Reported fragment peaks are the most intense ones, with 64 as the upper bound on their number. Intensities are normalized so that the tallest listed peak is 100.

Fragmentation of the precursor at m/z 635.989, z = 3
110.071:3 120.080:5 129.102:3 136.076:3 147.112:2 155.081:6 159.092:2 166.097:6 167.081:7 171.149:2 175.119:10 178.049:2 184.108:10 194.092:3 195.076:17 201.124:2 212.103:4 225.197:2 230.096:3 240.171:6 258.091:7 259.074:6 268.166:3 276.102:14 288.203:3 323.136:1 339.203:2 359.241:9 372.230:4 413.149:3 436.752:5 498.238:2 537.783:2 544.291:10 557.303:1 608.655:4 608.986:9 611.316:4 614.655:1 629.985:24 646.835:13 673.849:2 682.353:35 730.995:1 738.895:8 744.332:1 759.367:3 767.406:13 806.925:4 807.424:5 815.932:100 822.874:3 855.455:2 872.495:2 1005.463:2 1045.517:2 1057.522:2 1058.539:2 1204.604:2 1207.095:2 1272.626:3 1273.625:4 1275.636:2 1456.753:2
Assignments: 175.119: y1 +R, 288.203: y2 +L, 359.241: y3 +A, 372.230: y6(2+) +LRD, 872.495: y7 +E, 436.752: y7(2+), 537.783: y9(2+) +SD, 611.316: y10(2+) +F, 646.835: y11(2+) +A, 682.353: y12(2+) +A, 738.895: y13(2+) +I, 767.406: y14(2+) +G, 815.932: y15(2+) +P, 544.291: y15(3+), 276.102: b2 +QM(+15.99), 1057.522: y9-NH3, 1204.604: y10-NH3, 1275.636: y11-NH3, 806.925: y15-H2O(2+), 807.424: y15-NH3(2+), 212.103: b2-CH4SO, 258.091: b2-H2O, 259.074: b2-NH3, 413.149: b4-NH3, 614.655: precursor-CH4SO(3+), 629.985: precursor-H2O(3+), 155.081: int. PG, 268.166: int. PGI, 339.203: int. PGIA, 120.080: imm F
Putative peptide: QM(+15.99)PGIAAFSDELRDALR
ID confidence: confident
Mods: oxidation on M2
Molecular formula: C81H132N24O27S
Calculated mass: 1904.9414 Da
Intensity explained: 72%
Bonds covered: 12 of 16
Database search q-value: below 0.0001
Order taken from the database: Q1-M2, S9-D10, L12-D14

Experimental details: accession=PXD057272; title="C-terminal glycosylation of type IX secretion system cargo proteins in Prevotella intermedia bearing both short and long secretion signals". Organism(s): Prevotella intermedia ATCC 25611 = DSM 20706. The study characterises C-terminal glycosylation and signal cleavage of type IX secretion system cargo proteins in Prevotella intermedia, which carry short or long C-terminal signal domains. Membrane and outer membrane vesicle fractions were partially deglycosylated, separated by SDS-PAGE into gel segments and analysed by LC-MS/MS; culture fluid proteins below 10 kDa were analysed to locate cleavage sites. Recorded for this sample: strain: ATCC 25611; medium: brain-heart infusion and tryptic soy broth with hemin, vitamin K and cysteine; time: 24 h growth. Digested with trypsin. Instrument for these spectra: Orbitrap Fusion Lumos.